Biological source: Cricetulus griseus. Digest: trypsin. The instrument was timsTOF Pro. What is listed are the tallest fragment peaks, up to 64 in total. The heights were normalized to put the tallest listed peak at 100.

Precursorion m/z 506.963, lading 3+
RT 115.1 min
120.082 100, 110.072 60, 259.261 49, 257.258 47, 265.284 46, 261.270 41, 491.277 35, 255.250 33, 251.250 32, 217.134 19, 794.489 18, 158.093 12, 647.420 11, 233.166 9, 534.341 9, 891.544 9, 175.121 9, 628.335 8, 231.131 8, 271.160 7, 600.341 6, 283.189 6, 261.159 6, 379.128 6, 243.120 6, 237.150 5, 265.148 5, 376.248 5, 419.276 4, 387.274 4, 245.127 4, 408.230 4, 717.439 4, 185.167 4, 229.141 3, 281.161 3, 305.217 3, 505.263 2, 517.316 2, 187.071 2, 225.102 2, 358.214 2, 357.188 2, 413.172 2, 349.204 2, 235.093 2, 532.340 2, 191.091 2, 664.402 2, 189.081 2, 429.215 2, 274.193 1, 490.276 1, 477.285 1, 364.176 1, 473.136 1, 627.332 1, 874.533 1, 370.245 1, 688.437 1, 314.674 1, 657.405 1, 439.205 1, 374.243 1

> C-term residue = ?
Arginine, symbol R.

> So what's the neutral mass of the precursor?
(m/z − 1.00728) × 3 = 1517.867 Da.

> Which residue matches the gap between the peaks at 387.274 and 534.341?
The gap amounts to 147.067; the matching residue is phenylalanine (F) at residue mass 147.068.

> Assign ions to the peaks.
175.12 is y1, 387.27 is y3, 534.34 is y4, 647.42 is y5, 794.49 is y6, 891.54 is y7, 376.25 is b1, 491.28 is b2, 628.34 is b3, 314.67 is b3 2+, 158.09 is y1-NH3, 370.25 is y3-NH3, 517.32 is y4-NH3, 874.53 is y7-NH3, 600.34 is a3, 217.13 is internal PF-CO, 233.17 is internal FL-CO, 245.13 is internal PF, 261.16 is internal FL, 358.21 is internal PFL, 408.23 is internal FLF, 110.07 is imm(H), 120.08 is imm(F)

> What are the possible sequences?
[TMTpro]-ADHPFLFVIR
Conf.: almost certain
Alternatives: nothing close